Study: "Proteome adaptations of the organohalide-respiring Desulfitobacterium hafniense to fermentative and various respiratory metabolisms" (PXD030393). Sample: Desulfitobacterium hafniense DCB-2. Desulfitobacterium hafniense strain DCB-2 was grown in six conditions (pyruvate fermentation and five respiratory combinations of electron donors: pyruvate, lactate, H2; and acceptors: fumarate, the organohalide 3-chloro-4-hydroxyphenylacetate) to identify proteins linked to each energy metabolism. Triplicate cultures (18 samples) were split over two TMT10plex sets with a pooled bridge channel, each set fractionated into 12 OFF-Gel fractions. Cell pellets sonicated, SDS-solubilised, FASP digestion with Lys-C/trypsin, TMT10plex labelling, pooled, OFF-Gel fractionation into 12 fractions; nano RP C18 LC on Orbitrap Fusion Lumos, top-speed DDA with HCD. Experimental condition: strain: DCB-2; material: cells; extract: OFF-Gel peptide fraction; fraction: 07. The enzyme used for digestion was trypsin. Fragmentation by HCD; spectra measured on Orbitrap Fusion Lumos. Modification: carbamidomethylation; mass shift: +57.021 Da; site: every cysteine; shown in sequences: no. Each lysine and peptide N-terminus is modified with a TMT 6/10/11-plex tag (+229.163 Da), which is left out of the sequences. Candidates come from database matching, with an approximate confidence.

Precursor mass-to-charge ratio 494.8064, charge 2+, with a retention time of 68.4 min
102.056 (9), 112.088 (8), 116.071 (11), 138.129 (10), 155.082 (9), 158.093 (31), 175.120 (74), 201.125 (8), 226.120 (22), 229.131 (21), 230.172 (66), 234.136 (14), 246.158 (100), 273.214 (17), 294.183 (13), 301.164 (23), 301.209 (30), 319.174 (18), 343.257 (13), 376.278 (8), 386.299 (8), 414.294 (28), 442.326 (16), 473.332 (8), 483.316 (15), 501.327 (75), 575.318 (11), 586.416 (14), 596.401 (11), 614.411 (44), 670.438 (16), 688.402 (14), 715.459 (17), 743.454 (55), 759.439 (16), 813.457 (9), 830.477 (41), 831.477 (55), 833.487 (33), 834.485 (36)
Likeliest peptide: ALSLEAR - 99%
PTMs: only the fixed ones
Formula: C40[13C]4H78N11[15N]O13
Calculated mass: 987.5916 Da
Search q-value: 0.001
Protein: Arginine--tRNA ligase (argS, B8FZ89)
Residues: 183-189
Protein's organism: Desulfitobacterium hafniense
Measured neutral mass: 987.598 Da
Order not fixed by the main ion series: none
Explained peaks:
175.120 → y1
246.158 → y2
575.318 → y5
688.402 → y6
301.209 → b1
414.294 → b2
501.327 → b3
614.411 → b4
743.454 → b5
158.093 → y1-NH3
229.131 → y2-NH3
483.316 → b3-H2O
596.401 → b4-H2O
273.214 → a1
386.299 → a2
473.332 → a3
586.416 → a4
715.459 → a5
201.125 → int(LS)
102.056 → imm. E
112.088 → imm. R-NH3
230.172 → tag ion